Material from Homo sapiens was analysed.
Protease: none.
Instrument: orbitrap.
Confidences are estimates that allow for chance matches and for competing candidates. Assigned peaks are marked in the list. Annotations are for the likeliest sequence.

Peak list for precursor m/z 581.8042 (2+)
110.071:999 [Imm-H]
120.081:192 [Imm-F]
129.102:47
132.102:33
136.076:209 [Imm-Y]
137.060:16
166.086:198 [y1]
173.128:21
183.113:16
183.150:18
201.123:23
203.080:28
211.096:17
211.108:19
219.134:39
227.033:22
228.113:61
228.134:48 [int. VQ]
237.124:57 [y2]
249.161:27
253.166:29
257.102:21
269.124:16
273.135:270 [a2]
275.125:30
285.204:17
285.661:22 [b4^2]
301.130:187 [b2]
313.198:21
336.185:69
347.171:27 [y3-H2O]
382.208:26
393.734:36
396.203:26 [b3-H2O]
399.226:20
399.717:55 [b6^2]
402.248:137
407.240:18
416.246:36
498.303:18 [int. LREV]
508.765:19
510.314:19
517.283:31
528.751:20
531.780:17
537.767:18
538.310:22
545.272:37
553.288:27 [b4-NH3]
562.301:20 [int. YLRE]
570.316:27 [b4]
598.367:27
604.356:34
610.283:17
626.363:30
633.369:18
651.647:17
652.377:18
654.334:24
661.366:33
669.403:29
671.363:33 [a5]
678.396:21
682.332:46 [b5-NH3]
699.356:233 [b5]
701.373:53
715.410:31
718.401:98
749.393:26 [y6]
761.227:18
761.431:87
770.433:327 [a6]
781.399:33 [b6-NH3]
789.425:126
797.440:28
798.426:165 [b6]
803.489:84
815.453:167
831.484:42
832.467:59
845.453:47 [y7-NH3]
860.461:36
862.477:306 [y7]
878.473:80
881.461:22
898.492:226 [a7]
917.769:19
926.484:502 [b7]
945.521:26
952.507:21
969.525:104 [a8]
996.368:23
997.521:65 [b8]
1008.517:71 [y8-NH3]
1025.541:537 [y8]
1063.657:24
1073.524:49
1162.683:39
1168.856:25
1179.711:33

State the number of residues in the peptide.
Peptide length = 9 residues.

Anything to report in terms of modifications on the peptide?
Modifications to report: none.

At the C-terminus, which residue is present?
Phenylalanine, symbol F.

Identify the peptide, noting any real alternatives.
HYLREVQAF
Confidence: almost certain, 99%
Next best: n/a

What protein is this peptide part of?
Rho GTPase-activating protein 5 (ARHGAP5, Q13017), residues 207 to 215.

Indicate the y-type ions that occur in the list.
y1, y2, y6, y7 and y8.

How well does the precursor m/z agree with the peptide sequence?
m/z calculated: 581.8038. Resulting error: +0.6 ppm.